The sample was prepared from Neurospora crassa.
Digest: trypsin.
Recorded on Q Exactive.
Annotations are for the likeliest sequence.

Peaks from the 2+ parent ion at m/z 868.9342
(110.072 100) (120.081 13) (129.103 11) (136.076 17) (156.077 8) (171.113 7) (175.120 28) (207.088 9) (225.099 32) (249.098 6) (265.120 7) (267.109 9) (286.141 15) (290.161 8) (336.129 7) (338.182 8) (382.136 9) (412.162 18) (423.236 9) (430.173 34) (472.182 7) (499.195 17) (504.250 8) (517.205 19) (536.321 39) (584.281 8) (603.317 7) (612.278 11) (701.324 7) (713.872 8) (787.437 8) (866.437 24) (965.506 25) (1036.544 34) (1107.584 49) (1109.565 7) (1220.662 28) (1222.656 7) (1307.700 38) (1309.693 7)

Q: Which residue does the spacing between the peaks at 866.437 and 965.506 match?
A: Observed 99.069, residue mass 99.068, matched to valine (V).

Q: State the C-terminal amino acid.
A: The residue is arginine (R).

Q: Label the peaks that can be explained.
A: 175.120 -> y1 +R, 423.236 -> y3 +FT, 536.321 -> y4 +I, 866.437 -> y7 +TND, 965.506 -> y8 +V, 1036.544 -> y9 +A, 1107.584 -> y10 +A, 1220.662 -> y11 +L, 1307.700 -> y12 +S, 430.173 -> b3 +YEH, 517.205 -> b4 +S, 701.324 -> b6 +LA, 713.872 -> y13-H2O++, 412.162 -> b3-H2O, 499.195 -> b4-H2O, 612.278 -> b5-H2O, 265.120 -> a2, 171.113 -> internal AV, 207.088 -> internal HS-H2O, 225.099 -> internal HS, 249.098 -> internal EH-H2O, 267.109 -> internal EH, 338.182 -> internal HSL, 110.072 -> H immonium, 120.081 -> F immonium, 136.076 -> Y immonium

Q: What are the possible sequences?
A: YEHSLAAVTNDIFTR, almost certain

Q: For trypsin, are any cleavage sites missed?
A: There are none.

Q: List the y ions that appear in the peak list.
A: y1, y3, y4, y7, y8, y9, y10, y11 and y12.

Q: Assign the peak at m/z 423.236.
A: m/z 423.236: y3, the last 3 residues (FTR), charge 1+.

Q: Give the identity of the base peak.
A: The ion at m/z 110.072 is H immonium, corresponding to the immonium ion of histidine.